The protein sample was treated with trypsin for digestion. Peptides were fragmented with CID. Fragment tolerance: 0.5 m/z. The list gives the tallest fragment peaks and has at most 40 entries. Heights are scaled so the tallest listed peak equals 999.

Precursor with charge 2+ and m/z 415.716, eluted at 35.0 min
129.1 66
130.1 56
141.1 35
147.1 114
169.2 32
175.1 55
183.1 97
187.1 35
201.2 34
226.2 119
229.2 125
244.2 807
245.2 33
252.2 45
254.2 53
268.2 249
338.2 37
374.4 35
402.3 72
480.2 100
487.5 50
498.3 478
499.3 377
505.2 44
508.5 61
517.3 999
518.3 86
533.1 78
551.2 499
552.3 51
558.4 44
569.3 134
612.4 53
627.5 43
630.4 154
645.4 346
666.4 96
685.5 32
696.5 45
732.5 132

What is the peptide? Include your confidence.
EALDSAPK [high, 98%]

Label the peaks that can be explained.
147.1 (y1) | 244.2 (y2) | 402.3 (y4) | 517.3 (y5) | 630.4 (y6) | 201.2 (b2) | 129.1 (y1-H2O) | 226.2 (y2-H2O) | 612.4 (y6-H2O) | 183.1 (b2-H2O) | 498.3 (b5-H2O) | 569.3 (b6-H2O) | 666.4 (b7-H2O) | 518.3 (y5 isotope)

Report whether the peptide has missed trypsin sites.
Missed cleavages: none.